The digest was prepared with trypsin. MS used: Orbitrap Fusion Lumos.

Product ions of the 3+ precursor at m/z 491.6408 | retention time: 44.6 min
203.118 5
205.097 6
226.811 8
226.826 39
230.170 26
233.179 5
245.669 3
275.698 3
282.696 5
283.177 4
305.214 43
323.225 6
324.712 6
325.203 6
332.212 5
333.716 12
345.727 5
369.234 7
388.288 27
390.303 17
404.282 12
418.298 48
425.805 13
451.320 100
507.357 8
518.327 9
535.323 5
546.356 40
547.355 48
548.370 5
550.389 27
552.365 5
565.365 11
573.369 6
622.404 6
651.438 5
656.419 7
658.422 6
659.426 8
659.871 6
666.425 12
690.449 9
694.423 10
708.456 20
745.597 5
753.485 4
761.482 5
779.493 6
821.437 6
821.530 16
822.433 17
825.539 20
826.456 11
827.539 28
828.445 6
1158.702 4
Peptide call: GK(tmtpro)GFAGTVK(tmtpro)
Confidence: confident
Close rivals: nothing close
PTMs: a TMTpro tag on K2 and a TMTpro tag on K9
Elemental formula: C55[13C]14H115N13[15N]4O17
Monoisotopic mass: 1471.9008 Da
Matched intensity: 38%
Neutral mass: 1471.901 Da
Residues whose order the peaks leave open: G1-K2
Ion assignments: 451.320 = y1, 547.355 = b3, 305.214 = intact tag, 550.389 = y2, 708.456 = y4, 666.425 = a4, 694.423 = b4, 690.449 = y4-H2O, 779.493 = y5, 761.482 = y5-H2O, 651.438 = y3, 345.727 = y4-H2O++, 245.669 = b2++, 275.698 = y2++